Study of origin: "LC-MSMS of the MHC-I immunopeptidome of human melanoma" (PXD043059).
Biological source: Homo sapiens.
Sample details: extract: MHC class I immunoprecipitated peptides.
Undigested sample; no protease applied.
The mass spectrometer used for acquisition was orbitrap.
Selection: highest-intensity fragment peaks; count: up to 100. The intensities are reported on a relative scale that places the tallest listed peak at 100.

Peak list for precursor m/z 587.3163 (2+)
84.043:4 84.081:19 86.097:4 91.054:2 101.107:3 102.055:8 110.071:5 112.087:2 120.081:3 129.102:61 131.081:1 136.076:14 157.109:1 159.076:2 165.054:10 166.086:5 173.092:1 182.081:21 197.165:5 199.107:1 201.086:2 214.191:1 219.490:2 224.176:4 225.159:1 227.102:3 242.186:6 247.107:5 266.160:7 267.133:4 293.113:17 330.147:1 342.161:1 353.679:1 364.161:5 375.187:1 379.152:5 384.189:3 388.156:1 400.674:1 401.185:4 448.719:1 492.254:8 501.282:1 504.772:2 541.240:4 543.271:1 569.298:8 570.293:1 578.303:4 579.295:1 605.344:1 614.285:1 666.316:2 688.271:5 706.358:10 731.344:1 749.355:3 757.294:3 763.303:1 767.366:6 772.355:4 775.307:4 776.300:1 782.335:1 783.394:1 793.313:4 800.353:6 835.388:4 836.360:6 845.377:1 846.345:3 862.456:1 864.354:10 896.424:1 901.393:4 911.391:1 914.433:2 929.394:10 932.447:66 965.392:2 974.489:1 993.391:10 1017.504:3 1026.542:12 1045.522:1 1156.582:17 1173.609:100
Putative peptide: KLPEHKSSTF
Match confidence: confident, 99%
Other candidates: -
Mods: none
Theoretical neutral mass: 1172.6190 Da
Precursor mass error: -0.8 ppm
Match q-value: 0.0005
Protein: ERI1 exoribonuclease 2 (ERI2, A8K979)
Residues: 500-509
Organism: Homo sapiens
Residues whose order the peaks leave open: K6-S8
Identified fragments:
mz,ion
166.086,y1
267.133,y2
569.298,y5
706.358,y6
353.679,y6 2+
835.388,y7
932.447,y8
1045.522,y9
242.186,b2
605.344,b5
504.772,b9 2+
914.433,y8-H2O
224.176,b2-H2O
225.159,b2-NH3
101.107,a1
214.191,a2
578.303,prec-H2O 2+
364.161,int. PEH
492.254,int. PEHK
666.316,int. PEHKSS
84.043,imm. E-H2O
84.081,imm. K-NH3
86.097,imm. L/I
102.055,imm. E
110.071,imm. H
120.081,imm. F